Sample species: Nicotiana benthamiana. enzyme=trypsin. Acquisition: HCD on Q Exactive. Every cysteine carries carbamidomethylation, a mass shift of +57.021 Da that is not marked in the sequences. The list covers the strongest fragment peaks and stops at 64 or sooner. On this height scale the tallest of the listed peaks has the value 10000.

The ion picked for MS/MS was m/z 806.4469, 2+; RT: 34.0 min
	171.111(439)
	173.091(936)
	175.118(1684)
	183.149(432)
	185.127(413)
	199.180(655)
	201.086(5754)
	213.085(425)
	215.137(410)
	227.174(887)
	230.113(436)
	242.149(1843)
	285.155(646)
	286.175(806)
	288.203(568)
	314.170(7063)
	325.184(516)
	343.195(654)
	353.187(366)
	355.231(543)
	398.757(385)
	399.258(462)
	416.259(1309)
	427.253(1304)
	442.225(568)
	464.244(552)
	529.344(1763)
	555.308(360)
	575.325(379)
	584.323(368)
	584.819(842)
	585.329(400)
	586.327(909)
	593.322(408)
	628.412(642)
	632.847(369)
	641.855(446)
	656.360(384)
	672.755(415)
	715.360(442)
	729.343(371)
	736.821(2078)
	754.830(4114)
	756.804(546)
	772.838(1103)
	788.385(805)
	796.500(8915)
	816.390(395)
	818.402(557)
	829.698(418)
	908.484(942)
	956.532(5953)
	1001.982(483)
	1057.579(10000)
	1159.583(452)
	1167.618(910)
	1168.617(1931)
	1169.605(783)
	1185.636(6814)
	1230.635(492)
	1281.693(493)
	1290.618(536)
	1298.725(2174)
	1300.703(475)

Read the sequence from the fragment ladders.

Precursor: m/z 806.4469; charge: 2+; neutral mass: 1610.879 Da.

Starting from water plus a proton (19.018), the y series reads from the C-terminus:
y1 175.118: +156.100 = R
y2 288.203: +113.085 = L/I
y3 416.259: +128.056 = Q
y4 529.344: +113.085 = L/I
y5 628.412: +99.068 = V
y7 796.500: +168.088 = maybe A + P; order not shown
y8 956.532: +160.032 = C(+57.02)
y9 1057.579: +101.047 = T
y10 1185.636: +128.057 = Q
y11 1298.725: +113.089 = L/I
What remains between the final y ion and the whole peptide (MH+)? 313.16 = residues left unassigned

b series, read from the N-terminus, beginning at a proton (1.007):
b2 201.086: +200.079 = maybe A + E; order not shown
b3 314.170: +113.084 = L/I
b4 427.253: +113.083 = L/I
b5 555.308: +128.055 = Q
b6 656.360: +101.052 = T
b7 816.390: +160.030 = C(+57.02)

So far the sequence reads <200.079>LLQTC<168.088>VLQLR, with masses in place of the unread parts. L = Leu or Ile.

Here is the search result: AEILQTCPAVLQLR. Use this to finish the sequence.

The gap of 200.079 is AE, calculated 200.080.
The gap of 168.088 is PA, calculated 168.090.
Whole peptide: calculated 1610.881 Da, measured 1610.879.

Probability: 0.99
Ions assigned:
| m/z | ion |
|---|---|
| 175.12 | y(1) |
| 288.20 | y(2) |
| 416.26 | y(3) |
| 529.34 | y(4) |
| 628.41 | y(5) |
| 796.50 | y(7) |
| 398.76 | y(7)^2 |
| 956.53 | y(8) |
| 1057.58 | y(9) |
| 1185.64 | y(10) |
| 593.32 | y(10)^2 |
| 1298.73 | y(11) |
| 201.09 | b(2) |
| 314.17 | b(3) |
| 427.25 | b(4) |
| 555.31 | b(5) |
| 656.36 | b(6) |
| 816.39 | b(7) |
| 1167.62 | y(10)-H2O |
| 1168.62 | y(10)-NH3 |
| 1281.69 | y(11)-NH3 |
| 173.09 | a(2) |
| 286.18 | a(3) |
| 399.26 | a(4) |
| 171.11 | int(AV) |
| 199.18 | int(IL-CO) |
| 227.17 | int(IL) |
| 230.11 | int(QT) |
| 242.15 | int(LQ) |
| 325.18 | int(LQT-H2O) |
| 343.20 | int(LQT) |
| 355.23 | int(ILQ) |